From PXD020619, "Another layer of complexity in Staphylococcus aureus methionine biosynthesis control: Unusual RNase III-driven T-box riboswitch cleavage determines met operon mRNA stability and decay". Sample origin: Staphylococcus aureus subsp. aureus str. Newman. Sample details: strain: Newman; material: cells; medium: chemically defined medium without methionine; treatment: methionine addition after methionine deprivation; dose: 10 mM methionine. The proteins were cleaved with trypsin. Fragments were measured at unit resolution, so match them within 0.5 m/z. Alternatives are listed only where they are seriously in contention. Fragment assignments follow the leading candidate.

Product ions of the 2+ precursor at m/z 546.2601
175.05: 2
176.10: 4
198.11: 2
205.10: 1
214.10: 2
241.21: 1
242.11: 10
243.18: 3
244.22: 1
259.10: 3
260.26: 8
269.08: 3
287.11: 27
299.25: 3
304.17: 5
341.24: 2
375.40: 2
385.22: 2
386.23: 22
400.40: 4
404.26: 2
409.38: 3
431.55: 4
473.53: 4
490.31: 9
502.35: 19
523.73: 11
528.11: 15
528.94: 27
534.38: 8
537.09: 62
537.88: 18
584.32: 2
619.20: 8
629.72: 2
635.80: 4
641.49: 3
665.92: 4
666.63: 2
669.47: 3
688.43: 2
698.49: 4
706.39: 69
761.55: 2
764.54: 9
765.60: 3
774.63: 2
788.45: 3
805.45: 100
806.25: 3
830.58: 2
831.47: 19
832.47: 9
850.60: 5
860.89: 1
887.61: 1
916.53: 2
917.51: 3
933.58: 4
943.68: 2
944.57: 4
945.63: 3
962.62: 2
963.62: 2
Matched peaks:
  304.17 y2
  490.31 y3
  706.39 y5
  805.45 y6
  933.58 y7
  287.11 b2
  386.23 b3
  917.51 b7
  688.43 y5-H2O
  916.53 y7-NH3
  269.08 b2-H2O
  584.32 b5-H2O
  259.10 a2
  537.09 precursor-H2O++
  806.25 y6 isotope
Ranked matches:
1. [Carbamidomethyl]-TQVSEWER	85%
PTMs: carbamidomethylation on the N-terminus; Explained intensity: 55%; Bonds covered: 6 of 7; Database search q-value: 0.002; Order not shown by the fragments: S4-E5